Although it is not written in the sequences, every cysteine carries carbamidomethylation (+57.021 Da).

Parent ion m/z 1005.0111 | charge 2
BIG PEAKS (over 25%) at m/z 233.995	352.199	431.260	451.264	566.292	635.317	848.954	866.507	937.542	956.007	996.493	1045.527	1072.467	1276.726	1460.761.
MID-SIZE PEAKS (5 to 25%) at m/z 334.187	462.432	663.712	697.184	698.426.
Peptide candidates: {"LTHVDS[Phospho]PLEAPAGPLGQVK": "99%"}
Mods: phosphorylation on S6
Elemental formula: C86H142N23O30P
Intensity explained: 91%
Organism: Homo sapiens
Observed mass: 2008.008 Da
Residues whose order the peaks leave open: L1-H3, P7-E9, P11-A12, G13-L15, G16-K19
Peak identities: b3-H2O 334.187, b3 352.199, y4 431.260, b4 451.264, b5 566.292, b6-H3PO4 635.317, y7 698.426, y17-H3PO4++ 848.954, y9 866.507, y10 937.542, p-H3PO4++ 956.007, p-NH3++ 996.493, b10-H3PO4 1045.527, b9 1072.467, y13 1276.726, y15-H3PO4 1460.761

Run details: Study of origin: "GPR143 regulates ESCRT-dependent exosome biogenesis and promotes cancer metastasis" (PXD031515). The sample was prepared from Homo sapiens. Acquired on Q Exactive.